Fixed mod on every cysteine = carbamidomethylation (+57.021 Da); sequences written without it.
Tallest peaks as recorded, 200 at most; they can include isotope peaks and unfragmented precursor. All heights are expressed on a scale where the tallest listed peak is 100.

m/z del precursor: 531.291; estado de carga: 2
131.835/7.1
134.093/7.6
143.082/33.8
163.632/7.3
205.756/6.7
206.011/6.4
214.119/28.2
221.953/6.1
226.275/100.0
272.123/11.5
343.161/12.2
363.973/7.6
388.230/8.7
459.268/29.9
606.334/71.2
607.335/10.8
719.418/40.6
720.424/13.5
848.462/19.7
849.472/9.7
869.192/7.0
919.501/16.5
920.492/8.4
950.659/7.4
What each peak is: y4 at 388.230, y5 at 459.268, y6 at 606.334, y7 at 719.418, y8 at 848.462, y9 at 919.501, b2 at 143.082, b3 at 214.119, b4 at 343.161, AAE internal at 272.123, y6 isotope at 607.335, y7 isotope at 720.424, y8 isotope at 849.472
Leading candidate: AAAELFAAAAR - almost certain
Matched intensity: 64% | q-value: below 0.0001 | Species: Chlamydomonas reinhardtii | Neutral mass: 1060.567 Da

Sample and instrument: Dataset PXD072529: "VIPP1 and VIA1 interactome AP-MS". Species in the dataset: Synechocystis sp. PCC 6803 and Chlamydomonas reinhardtii. Sample details: extract: co-immunoprecipitation eluate, in-gel trypsin digest. Cleavage enzyme: trypsin. Precursor fragmentation: HCD.